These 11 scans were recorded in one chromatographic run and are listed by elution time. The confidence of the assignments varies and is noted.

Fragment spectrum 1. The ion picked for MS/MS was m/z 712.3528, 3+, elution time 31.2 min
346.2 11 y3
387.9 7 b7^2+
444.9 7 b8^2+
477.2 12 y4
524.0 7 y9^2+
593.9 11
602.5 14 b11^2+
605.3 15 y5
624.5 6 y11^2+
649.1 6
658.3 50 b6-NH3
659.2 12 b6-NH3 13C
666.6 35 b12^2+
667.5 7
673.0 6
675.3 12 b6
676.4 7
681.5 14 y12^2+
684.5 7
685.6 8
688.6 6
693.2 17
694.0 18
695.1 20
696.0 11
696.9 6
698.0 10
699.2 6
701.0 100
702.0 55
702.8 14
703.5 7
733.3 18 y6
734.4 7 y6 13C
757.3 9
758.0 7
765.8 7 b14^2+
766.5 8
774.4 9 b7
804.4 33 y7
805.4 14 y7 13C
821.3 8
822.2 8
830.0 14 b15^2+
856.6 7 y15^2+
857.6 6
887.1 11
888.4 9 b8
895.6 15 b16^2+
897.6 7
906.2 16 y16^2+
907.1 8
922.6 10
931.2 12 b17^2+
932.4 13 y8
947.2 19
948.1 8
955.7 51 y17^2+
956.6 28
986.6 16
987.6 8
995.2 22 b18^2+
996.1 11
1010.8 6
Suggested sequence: PQVVNHVNSNNQAQQMAQK
Certainty: 0.99
Other candidates: none
Intensity explained: 47% | Backbone bonds with an ion: 15 of 18 | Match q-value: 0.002 | Neutral mass: 2134.037 Da | Order not fixed by the main ion series: P1-Q2, N5-H6, S9-N10

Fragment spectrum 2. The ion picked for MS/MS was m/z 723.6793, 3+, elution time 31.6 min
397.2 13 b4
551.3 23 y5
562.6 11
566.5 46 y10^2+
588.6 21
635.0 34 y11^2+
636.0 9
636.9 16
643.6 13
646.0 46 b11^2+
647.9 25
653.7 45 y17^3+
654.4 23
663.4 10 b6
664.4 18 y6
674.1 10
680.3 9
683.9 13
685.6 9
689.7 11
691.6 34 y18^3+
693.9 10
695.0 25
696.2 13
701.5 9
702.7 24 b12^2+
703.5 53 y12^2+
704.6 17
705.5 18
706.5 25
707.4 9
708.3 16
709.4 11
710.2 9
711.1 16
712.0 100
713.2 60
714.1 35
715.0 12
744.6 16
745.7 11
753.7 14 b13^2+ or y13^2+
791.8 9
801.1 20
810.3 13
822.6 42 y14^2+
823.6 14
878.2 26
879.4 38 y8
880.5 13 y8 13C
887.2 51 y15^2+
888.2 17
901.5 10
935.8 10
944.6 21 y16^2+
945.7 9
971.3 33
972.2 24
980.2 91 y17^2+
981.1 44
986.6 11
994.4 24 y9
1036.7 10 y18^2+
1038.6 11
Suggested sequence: PIADEHTHHHDNTLGVYGR
Certainty: 0.99
Other candidates: none
Intensity explained: 44% | Backbone bonds with an ion: 14 of 18 | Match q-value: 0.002 | From protein: Adc operon repressor AdcR (adcR, M1X897) | Neutral mass: 2168.016 Da | Order not fixed by the main ion series: G15-R19

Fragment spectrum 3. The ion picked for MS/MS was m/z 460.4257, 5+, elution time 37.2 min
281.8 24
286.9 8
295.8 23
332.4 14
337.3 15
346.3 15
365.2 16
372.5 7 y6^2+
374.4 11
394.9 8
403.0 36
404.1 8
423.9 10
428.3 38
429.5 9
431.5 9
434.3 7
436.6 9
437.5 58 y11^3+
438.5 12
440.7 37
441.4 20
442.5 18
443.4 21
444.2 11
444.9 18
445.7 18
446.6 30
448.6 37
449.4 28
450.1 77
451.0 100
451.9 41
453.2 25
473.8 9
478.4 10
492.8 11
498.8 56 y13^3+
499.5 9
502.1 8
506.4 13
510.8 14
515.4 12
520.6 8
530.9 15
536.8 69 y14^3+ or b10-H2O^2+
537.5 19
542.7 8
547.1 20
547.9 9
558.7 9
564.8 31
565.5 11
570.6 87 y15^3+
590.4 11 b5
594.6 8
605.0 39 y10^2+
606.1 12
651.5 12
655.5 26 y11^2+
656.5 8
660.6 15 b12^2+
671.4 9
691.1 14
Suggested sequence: LKNSFTNLATDNVHHSENTR
Certainty: 0.80
Other candidates: none of these, 0.20
Neutral mass: 2297.092 Da

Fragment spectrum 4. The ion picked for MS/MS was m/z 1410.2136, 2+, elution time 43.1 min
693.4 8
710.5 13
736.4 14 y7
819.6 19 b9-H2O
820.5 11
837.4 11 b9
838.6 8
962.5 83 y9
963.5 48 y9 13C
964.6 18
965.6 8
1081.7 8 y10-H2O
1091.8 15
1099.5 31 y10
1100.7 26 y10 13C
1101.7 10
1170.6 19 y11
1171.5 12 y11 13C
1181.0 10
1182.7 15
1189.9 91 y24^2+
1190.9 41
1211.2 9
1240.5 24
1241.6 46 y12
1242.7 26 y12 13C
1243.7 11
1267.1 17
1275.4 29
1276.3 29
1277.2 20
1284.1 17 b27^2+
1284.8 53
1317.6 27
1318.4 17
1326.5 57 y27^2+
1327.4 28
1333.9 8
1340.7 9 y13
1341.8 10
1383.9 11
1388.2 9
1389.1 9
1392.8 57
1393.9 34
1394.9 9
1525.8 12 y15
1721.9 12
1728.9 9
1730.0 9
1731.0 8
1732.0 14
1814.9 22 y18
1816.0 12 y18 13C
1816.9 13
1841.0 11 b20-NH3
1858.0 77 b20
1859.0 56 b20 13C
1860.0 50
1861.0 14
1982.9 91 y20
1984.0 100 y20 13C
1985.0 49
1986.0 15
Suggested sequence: APTATPVAQPASTTNAVAAHPENAGLQPH
Certainty: 0.99
Other candidates: none
Intensity explained: 54% | Backbone bonds with an ion: 12 of 28 | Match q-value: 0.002 | Neutral mass: 2818.413 Da | Order not fixed by the main ion series: A1-P2, T3-T5, P6-Q9, P10-A11, S12-T14, N15-A16, P21-E22, N23-Q27, P28-H29

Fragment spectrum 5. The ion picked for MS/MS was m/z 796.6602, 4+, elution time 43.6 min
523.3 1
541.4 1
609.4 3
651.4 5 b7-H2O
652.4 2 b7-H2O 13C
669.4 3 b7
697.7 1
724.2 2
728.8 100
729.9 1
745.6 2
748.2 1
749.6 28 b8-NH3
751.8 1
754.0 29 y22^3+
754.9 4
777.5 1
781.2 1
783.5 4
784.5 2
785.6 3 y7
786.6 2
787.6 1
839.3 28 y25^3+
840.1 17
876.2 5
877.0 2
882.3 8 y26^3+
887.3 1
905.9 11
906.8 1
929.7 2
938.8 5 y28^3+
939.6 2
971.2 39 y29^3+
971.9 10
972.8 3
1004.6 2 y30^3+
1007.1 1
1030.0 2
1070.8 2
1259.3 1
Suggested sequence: TATPVAQPASTTNAVAAHPENAGLQPHVAAYK
Certainty: 0.90
Other candidates: none
Intensity explained: 44% | Backbone bonds with an ion: 7 of 31 | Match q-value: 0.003 | Neutral mass: 3182.612 Da | Order not fixed by the main ion series: T1-A2, V5-A6, P8-S10, T11-Q25, P26-K32

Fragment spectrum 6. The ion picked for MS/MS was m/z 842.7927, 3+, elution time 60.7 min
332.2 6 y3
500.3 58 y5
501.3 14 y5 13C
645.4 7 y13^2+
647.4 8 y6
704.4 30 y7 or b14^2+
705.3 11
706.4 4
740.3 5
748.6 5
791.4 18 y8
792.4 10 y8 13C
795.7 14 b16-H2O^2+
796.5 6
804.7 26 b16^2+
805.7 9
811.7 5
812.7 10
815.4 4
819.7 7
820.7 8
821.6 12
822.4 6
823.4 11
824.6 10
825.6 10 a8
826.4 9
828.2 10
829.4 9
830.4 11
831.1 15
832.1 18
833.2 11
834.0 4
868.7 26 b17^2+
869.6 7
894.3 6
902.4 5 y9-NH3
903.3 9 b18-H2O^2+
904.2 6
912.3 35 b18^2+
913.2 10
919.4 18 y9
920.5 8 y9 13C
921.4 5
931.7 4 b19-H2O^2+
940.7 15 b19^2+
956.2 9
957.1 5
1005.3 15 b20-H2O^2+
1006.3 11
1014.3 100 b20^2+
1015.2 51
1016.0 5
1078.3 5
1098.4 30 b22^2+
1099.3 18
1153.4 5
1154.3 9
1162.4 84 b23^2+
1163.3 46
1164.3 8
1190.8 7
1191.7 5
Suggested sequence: LKIPSNVTN[+0.9840]GIVVASIQSGM[+15.9949]PAQGK
Certainty: 0.70
Other candidates: LKIPSN[+0.9840]VTNGIVVASIQSGM[+15.9949]PAQGK, 0.15; none of these, 0.15
Neutral mass: 2525.356 Da

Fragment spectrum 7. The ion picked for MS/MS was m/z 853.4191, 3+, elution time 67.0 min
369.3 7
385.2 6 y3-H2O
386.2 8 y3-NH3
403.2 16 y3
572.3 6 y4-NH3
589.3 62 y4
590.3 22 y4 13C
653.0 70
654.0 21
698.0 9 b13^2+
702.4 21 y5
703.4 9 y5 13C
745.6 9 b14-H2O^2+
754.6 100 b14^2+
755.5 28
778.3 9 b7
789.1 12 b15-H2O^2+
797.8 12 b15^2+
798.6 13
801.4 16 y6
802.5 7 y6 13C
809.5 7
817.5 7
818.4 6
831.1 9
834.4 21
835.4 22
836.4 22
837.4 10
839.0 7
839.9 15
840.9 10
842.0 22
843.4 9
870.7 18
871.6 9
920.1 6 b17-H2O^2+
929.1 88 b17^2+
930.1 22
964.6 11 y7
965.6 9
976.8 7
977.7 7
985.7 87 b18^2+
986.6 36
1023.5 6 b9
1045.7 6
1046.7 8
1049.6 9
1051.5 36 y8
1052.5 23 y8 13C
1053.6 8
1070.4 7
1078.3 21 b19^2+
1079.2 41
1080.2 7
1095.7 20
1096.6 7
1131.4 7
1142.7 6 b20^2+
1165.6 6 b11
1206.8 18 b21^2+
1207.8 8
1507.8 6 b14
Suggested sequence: VAQYSTQNMAAN[+0.9840]NISYVIWQQK
Certainty: 0.50
Other candidates: VAQYSTQNMAANN[+0.9840]ISYVIWQQK, 0.30; VAQYSTQN[+0.9840]MAANNISYVIWQQK, 0.05; none of these, 0.15
Neutral mass: 2557.235 Da

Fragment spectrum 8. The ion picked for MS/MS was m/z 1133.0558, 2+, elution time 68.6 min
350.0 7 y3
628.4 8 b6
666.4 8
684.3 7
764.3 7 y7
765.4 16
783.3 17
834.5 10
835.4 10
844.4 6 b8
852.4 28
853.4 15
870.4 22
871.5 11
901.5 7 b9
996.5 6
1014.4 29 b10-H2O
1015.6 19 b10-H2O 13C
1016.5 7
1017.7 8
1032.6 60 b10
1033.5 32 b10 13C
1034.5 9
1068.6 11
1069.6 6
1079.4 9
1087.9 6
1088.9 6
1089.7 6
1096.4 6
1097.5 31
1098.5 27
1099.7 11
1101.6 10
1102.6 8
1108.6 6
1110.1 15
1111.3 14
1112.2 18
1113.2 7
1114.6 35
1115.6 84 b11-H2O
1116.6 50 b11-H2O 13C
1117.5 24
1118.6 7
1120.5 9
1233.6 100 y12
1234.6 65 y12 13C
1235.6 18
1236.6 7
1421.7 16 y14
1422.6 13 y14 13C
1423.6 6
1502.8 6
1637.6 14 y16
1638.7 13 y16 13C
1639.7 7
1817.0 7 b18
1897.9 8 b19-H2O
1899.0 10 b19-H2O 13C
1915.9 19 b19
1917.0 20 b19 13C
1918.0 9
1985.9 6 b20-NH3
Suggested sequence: VSLNTISEGMTPEAATTIVSP[+15.9949]M
Certainty: 0.75
Other candidates: VSLNTISEGMTPEAATTIVSPM[+15.9949], 0.15
Neutral mass: 2264.097 Da

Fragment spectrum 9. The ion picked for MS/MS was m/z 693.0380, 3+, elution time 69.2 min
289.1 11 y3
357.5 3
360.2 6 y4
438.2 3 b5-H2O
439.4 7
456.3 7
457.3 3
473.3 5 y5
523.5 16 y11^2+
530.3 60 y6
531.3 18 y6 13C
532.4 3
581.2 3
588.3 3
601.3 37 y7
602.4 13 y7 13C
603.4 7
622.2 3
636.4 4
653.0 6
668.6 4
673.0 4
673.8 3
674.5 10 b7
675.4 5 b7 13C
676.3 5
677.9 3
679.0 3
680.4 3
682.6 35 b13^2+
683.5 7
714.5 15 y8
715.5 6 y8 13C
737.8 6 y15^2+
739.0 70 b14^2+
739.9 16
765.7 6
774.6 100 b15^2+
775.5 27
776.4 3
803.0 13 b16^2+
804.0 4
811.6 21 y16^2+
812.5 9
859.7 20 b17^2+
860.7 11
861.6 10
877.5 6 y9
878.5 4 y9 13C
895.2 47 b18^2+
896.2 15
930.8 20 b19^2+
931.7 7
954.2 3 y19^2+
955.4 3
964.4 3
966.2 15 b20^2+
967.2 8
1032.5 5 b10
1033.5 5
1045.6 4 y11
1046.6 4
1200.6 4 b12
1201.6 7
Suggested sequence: VASVVFADNEPAYLAGIAAAK
Certainty: 0.99
Other candidates: none
Intensity explained: 72% | Backbone bonds with an ion: 14 of 20 | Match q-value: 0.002 | From protein: Membrane protein (tmpC_2, A0A0H1U3E5) | Neutral mass: 2076.092 Da | Order not fixed by the main ion series: V1-A2, S3-V5, D8-E10, P11-A12

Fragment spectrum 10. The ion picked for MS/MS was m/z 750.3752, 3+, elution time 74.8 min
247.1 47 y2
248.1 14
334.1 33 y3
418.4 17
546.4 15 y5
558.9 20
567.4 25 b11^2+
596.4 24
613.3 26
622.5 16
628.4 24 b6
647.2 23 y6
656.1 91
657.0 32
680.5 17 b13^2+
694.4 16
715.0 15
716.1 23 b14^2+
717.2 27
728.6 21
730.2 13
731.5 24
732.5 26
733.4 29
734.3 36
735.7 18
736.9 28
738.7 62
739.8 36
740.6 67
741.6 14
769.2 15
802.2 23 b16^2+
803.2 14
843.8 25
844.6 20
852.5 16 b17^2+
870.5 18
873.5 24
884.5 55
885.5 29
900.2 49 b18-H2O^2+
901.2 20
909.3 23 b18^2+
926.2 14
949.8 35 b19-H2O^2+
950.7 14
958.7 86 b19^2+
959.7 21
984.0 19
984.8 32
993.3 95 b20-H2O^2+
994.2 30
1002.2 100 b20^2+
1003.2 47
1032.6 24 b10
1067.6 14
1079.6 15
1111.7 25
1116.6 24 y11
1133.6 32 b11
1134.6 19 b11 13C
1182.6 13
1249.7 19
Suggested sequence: VSLNTISEGMTPEAATTIVSPM
Certainty: 0.90
Other candidates: none
Intensity explained: 39% | Backbone bonds with an ion: 10 of 21 | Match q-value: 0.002 | Neutral mass: 2248.104 Da | Order not fixed by the main ion series: V1-I6, S7-M10, P12-E13, A15-T16, P21-M22

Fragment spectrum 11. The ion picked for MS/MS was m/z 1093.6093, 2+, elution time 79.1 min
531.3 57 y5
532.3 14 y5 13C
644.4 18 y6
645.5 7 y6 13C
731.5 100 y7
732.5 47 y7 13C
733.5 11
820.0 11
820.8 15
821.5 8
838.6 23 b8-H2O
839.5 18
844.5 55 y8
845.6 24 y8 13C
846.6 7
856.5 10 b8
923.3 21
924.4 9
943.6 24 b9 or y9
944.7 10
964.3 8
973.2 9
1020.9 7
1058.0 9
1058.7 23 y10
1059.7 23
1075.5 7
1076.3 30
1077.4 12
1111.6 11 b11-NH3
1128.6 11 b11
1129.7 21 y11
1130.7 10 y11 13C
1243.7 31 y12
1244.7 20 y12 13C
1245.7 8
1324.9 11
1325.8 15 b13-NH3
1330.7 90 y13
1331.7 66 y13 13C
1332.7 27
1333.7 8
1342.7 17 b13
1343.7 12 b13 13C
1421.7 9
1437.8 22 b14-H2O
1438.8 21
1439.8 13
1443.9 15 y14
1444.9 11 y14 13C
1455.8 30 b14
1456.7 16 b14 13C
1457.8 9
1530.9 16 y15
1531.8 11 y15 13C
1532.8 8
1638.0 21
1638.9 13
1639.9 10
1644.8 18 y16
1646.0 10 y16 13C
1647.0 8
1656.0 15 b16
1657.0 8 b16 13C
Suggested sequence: ELVSLNSISNADVISIGDVLK
Certainty: 0.90
Other candidates: none
Intensity explained: 70% | Backbone bonds with an ion: 11 of 20 | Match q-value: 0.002 | Neutral mass: 2185.204 Da | Order not fixed by the main ion series: E1-L5, D12-V13, G17-K21

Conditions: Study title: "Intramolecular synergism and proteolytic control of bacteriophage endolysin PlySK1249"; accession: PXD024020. Species in the dataset: Streptococcus agalactiae FSL S3-026 and Streptococcus dysgalactiae subsp. equisimilis SK1249. Digestion enzyme: trypsin. Fragment m/z values are accurate only to about 0.5.